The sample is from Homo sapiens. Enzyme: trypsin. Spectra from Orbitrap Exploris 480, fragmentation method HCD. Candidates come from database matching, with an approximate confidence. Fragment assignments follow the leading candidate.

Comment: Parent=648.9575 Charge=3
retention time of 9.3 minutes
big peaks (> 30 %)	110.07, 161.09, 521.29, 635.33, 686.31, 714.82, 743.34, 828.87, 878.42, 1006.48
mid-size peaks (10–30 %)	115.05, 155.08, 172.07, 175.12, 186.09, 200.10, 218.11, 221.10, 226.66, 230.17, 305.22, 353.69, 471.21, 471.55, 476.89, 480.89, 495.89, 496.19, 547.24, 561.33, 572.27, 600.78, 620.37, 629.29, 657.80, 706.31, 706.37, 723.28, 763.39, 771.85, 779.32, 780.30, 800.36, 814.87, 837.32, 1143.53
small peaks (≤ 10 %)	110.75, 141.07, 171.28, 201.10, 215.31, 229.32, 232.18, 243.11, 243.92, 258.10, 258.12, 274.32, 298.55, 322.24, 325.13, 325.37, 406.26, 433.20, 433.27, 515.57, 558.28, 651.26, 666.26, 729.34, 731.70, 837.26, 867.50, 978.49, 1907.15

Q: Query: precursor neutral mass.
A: The neutral mass is 1943.851 Da, from (m/z − 1.00728) × 3.

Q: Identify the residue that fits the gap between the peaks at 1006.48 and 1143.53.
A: The gap comes to 137.05. The residue that fits is histidine (H), residue mass 137.06.

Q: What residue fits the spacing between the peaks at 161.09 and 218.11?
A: Taking the difference yields 57.02, in agreement with glycine (G), residue mass 57.02.

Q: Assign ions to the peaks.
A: 110.07 = imm(H), 115.05 = internal GG, 161.09 = y2, 172.07 = internal GGG, 186.09 = internal NA, 200.10 = y3-H2O, 218.11 = y3, 243.11 = internal NAG, 305.22 = intact tag, 406.26 = b1, 521.29 = b2, 572.27 = b8++, 600.78 = b9++, 629.29 = b10++, 635.33 = b3, 657.80 = b11++, 686.31 = b12++, 706.31 = b13-NH3++, 706.37 = b4, 714.82 = b13++, 743.34 = b14++, 763.39 = b5, 771.85 = b15++, 800.36 = b16++, 828.87 = b17++, 878.42 = b6, 978.49 = a7, 1006.48 = b7, 1143.53 = b8

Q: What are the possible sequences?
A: [TMTpro]-TDNAGDQHGGGGGGGGGAGAA
Estimated probability: 99%
Alternatives: none close

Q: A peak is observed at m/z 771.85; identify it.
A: m/z 771.85 is identified as b15++, representing the first 15 residues (TDNAGDQHGGGGGGG), charge 2+.

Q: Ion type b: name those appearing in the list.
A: b1, b2, b3, b4, b5, b6, b7, b8, b9, b10, b11, b12, b13, b14, b15, b16 and b17.